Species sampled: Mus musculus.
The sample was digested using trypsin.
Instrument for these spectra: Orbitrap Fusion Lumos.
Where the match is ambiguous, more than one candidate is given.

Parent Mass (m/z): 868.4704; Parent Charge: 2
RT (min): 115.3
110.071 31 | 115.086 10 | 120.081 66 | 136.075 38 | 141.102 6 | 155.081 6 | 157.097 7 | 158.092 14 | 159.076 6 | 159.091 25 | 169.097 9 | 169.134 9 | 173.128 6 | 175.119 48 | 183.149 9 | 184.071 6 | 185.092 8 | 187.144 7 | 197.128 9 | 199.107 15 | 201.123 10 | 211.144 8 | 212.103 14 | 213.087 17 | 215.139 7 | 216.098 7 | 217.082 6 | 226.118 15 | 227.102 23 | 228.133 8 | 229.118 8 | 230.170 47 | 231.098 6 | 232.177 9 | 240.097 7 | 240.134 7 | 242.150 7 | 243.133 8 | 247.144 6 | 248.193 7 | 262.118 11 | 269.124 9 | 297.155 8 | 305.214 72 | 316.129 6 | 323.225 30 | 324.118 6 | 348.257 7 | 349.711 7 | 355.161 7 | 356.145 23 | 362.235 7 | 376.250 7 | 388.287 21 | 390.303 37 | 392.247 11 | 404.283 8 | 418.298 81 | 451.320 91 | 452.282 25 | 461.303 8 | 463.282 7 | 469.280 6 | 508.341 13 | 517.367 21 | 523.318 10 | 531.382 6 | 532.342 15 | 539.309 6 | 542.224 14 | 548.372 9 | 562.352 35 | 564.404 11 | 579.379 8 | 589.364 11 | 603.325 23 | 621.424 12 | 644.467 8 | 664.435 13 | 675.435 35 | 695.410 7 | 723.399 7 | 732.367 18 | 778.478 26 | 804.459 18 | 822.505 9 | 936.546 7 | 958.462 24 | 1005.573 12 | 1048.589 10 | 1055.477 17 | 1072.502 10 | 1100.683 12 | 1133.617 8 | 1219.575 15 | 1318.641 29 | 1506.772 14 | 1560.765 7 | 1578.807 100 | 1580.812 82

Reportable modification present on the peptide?
Yes. The peptide carries the following: a TMTpro tag on the N-terminus.

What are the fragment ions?
y1 +R = 175.119; y4 +WIE = 603.325; y5 +E = 732.367; y7 +PE = 958.462; y8 +N = 1072.502; y9 +F = 1219.575; y10 +V = 1318.641; b1 +[+304.2071]-I = 418.298; b2 +V = 517.367; b3 +F = 664.435; b4 +N = 778.478; b7 +PEE = 1133.617; y1-NH3 = 158.092; y8-NH3 = 1055.477; a1 = 390.303; int(PEE) = 356.145; int(PEEW) = 542.224; imm F = 120.081; imm W = 159.091; cleaved tag = 305.214

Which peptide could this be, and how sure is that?
[+304.2071]-IVFNPEEWIER - firm